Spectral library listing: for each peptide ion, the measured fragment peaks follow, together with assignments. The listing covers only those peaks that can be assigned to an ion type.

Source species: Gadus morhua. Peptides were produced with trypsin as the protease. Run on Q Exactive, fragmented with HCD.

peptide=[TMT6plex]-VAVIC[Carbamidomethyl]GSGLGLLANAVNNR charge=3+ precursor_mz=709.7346
133.043 187 imm C(cam)
143.118 84 internal-AV-28
171.113 83 internal-AV
175.119 171 y1
186.087 86 internal-AN
230.170 268 whole tag
329.238 150 b1
386.178 122 y3-17
400.275 273 b2
403.204 169 y3
499.344 810 b3
502.273 224 y4
573.309 161 y5
612.428 939 b4
687.353 508 y6
741.363 87 y7-17
758.390 999 y7
772.459 291 b5
829.481 156 b6
871.474 647 y8
916.512 191 b7
955.522 128 b8-18
973.534 820 b8
984.558 144 y9
1041.580 496 y10
1086.618 102 b9
1143.639 369 b10
Reliability: 0.99

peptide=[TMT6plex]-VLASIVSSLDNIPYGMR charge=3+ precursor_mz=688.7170
136.076 145 imm Y
175.119 171 y1
230.170 265 whole tag
318.145 87 internal-PYG
329.239 135 b1
442.323 127 b2
513.360 247 b3
526.245 78 y4
582.382 364 b4-18
600.392 903 b4
606.271 183 y5-17
623.298 999 y5
685.481 98 a5
695.466 280 b5-18
713.477 757 b5
736.382 102 y6
812.545 260 b6
850.425 262 y7
965.452 298 y8
968.598 112 b8-18
1165.567 82 y10
1252.599 120 y11
Reliability: 0.99